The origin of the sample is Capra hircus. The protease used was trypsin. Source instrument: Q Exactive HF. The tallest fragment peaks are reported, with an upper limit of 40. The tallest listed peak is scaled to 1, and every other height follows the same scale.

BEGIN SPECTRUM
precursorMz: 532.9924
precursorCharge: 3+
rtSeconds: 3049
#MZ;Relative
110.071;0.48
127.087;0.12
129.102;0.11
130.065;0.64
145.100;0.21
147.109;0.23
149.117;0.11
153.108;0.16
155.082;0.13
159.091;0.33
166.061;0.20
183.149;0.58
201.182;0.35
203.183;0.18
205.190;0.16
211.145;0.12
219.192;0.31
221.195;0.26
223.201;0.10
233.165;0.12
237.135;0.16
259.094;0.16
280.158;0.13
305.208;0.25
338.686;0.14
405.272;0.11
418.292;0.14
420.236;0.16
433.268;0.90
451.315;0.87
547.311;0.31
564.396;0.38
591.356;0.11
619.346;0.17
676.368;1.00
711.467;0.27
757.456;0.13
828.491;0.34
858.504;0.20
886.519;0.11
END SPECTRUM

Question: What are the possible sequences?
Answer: (itraq8)-QWGPIFLK(itraq8) 0.99

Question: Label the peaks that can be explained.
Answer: 159.091 is Imm-W, 305.208 is whole tag, 405.272 is a1, 433.268 is b1, 451.315 is y1, 564.396 is y2, 591.356 is a2, 619.346 is b2, 676.368 is b3, 711.467 is y3

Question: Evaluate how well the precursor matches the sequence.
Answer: A theoretical m/z of 532.9956 puts the error at -6.0 ppm.

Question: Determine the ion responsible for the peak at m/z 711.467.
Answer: Identity of m/z 711.467: y3 - the last 3 residues (FLK), charge 1+.

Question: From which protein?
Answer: Stonin-1 (STON1, A0A8C2P1Y4), residues 289 to 296.

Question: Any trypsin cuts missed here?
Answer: Zero missed sites.